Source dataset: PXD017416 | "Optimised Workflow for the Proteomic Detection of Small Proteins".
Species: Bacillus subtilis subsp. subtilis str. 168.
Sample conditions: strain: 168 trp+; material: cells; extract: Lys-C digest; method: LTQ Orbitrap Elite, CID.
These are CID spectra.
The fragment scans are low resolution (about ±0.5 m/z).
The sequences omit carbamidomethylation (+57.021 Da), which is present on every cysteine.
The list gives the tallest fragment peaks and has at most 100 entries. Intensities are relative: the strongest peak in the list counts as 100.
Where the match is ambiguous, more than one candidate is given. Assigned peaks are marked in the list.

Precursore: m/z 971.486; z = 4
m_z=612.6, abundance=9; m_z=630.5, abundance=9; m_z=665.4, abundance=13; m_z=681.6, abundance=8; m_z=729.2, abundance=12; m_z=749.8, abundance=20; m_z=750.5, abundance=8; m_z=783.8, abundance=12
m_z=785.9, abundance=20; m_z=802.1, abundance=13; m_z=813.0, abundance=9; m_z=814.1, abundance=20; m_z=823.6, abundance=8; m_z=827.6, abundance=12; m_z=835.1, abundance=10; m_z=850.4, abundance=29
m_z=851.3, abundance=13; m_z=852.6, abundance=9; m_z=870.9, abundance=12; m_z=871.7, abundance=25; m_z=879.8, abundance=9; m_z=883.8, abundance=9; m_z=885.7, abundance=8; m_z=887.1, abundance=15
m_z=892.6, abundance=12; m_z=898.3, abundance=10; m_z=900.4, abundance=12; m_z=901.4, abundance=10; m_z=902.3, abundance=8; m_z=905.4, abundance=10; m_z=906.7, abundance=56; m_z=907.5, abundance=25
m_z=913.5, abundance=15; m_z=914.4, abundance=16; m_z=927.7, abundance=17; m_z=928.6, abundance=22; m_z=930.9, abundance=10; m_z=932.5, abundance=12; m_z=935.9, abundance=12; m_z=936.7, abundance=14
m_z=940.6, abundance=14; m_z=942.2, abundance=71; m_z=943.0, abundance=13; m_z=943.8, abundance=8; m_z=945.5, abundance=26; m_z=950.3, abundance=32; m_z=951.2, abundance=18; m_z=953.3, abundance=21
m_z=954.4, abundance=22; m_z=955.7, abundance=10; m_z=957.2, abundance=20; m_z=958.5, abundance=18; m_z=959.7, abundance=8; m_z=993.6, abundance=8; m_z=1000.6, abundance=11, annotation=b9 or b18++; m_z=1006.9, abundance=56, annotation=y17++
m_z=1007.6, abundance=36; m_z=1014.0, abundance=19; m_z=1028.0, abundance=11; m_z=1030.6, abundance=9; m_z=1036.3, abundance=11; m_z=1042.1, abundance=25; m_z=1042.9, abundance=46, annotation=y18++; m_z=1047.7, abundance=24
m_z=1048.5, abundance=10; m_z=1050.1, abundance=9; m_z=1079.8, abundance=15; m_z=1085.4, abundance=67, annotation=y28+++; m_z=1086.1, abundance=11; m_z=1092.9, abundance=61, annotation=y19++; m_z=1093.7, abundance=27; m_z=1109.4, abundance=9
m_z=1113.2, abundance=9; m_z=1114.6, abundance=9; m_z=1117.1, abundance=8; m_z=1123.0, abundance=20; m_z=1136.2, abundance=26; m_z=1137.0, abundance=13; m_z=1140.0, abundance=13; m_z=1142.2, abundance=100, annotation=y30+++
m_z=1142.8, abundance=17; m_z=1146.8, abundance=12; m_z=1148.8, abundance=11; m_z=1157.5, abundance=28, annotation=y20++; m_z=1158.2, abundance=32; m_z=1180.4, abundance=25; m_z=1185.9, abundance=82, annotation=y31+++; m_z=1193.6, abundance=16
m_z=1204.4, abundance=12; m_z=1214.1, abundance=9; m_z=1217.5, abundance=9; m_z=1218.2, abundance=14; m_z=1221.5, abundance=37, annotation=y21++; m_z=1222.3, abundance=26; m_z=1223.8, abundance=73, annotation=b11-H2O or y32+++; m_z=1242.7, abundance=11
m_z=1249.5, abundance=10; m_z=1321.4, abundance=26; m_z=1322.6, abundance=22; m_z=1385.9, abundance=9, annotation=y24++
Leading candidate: SQLMGIITRLQSLQETAEAANEPMQRYFEVN(deam)GEK (confidence 0.85); else SQLMGIITRLQSLQETAEAANEPMQRYFEVNGEK picked at isotope +1 (confidence 0.05)
PTMs: deamidation on N31
Molecular formula: C166H268N46O57S2
Theoretical neutral mass: 3881.8928 Da
Share of listed intensity explained: 28%
From protein: Uncharacterized protein YkuJ (ykuJ, O34588)
Residues: 2-35
Organism: Bacillus subtilis
Neutral mass: 3881.915 Da
Order not shown by the fragments: S1-L3, G5-I6, I7-L10, Q11-L13, E18-K34